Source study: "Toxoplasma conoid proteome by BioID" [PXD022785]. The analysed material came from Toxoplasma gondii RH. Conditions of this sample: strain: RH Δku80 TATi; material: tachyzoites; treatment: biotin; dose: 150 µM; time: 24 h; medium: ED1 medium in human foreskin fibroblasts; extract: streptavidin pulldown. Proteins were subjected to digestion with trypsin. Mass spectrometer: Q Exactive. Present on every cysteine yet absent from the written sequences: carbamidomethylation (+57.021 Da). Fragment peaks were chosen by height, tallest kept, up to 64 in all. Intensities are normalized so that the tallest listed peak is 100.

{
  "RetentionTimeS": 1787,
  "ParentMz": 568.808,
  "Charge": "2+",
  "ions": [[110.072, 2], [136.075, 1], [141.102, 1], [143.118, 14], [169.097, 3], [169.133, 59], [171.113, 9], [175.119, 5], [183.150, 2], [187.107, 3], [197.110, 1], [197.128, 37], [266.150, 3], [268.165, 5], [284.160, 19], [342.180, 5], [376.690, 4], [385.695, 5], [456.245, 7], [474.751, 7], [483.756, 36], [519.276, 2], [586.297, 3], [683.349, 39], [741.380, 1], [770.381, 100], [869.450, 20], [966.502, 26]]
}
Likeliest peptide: VAPVSPTFYR 0.99
PTMs: none; Theoretical neutral mass: 1135.6026 Da; Matched intensity: 97%; Bonds covered: 7 of 9; Taxon: Toxoplasma gondii; Observed mass: 1135.601 Da; Order taken from the database: T7-Y9
Peak labels: 136.075 = Y immonium, 141.102 = int(AP-CO), 143.118 = a(2), 169.097 = int(AP), 169.133 = int(PV-CO), 171.113 = b(2), 175.119 = y(1), 187.107 = int(VS), 197.128 = int(PV), 266.150 = int(PVS-H2O), 268.165 = b(3), 284.160 = int(PVS), 342.180 = y(5)++, 376.690 = y(6)-H2O++, 385.695 = y(6)++, 474.751 = y(8)-H2O++, 483.756 = y(8)++, 519.276 = y(9)++, 586.297 = y(4), 683.349 = y(5), 770.381 = y(6), 869.450 = y(7), 966.502 = y(8)